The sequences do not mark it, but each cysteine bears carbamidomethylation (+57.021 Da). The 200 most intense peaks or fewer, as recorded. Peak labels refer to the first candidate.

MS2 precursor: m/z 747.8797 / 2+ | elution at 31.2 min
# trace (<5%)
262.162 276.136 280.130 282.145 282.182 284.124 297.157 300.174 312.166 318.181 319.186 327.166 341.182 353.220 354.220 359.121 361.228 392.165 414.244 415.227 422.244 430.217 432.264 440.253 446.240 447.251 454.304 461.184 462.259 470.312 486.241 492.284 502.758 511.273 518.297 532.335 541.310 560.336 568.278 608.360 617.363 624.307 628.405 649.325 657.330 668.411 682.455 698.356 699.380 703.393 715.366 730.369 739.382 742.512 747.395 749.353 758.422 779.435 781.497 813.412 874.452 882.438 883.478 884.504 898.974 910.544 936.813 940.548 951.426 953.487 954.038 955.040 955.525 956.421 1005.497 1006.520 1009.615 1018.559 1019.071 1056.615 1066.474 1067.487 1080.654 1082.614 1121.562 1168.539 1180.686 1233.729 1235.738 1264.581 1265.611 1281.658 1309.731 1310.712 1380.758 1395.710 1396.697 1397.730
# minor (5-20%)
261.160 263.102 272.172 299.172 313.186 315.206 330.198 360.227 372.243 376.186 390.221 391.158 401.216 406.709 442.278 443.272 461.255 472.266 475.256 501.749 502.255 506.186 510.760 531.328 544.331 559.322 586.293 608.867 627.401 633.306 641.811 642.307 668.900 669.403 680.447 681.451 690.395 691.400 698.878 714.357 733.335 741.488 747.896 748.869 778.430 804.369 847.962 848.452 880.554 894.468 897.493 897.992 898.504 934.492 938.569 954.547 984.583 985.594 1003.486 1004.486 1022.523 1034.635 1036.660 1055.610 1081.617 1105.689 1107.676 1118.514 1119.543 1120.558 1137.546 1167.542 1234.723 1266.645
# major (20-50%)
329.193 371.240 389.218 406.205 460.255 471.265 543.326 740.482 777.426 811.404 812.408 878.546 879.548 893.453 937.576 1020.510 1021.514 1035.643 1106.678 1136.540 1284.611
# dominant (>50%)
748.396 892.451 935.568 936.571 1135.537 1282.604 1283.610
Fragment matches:
272.17,y2
312.17,y3-17
329.19,y3
330.20,y3+i
359.12,internal-DQD
360.23,b3
376.19,internal-LFD
389.22,y7(2+)
442.28,y4
475.26,b4
501.75,y9-18(2+)
502.26,y9-18(2+)+i
502.76,y9-18(2+)+2i
506.19,internal-FDQD
510.76,y9(2+)
543.33,y5
544.33,y5+i
568.28,y10(2+)
586.29,b5-17
641.81,y11(2+)
642.31,y11(2+)+i
690.40,y6
691.40,y6+i
698.36,y12(2+)
777.43,y7
778.43,y7+i
779.44,y7+2i
874.45,y8-18
892.45,y8
893.45,y8+i
1003.49,y9-17
1004.49,y9-17+i
1005.50,y9-17+2i
1020.51,y9
1021.51,y9+i
1022.52,y9+2i
1118.51,y10-17
1135.54,y10
1136.54,y10+i
1137.55,y10+2i
1282.60,y11
1283.61,y11+i
1284.61,y11+2i
Putative peptide: VLFDQDSFTLGPR, 99%
Mods: none; Elemental formula: C68H103N17O21; Error: -4.4 ppm; Intensity explained: 38%; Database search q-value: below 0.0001; Order taken from the database: P12-R13
Probably co-isolated: FLQAVGPTPLVPVR/2 at m/z 747.45, with b2 261.16, y3 371.24, b4 460.26, y4 470.31, b5 559.32, y6 680.45, y7 781.50, y8 878.55, y9 935.57, y10 1034.64, y12 1233.73

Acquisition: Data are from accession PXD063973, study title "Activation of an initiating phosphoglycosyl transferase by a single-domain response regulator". The sample analysed here came from Myxococcus xanthus DK 1622. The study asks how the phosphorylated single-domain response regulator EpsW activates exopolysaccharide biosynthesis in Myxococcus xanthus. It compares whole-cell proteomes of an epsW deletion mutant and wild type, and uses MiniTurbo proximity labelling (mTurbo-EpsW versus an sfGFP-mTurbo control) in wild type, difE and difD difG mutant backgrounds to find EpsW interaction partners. Recorded for this sample: strain: DK1622 background; material: cells. The proteins were cleaved with trypsin. Data were collected with HCD fragmentation on Orbitrap Exploris 480.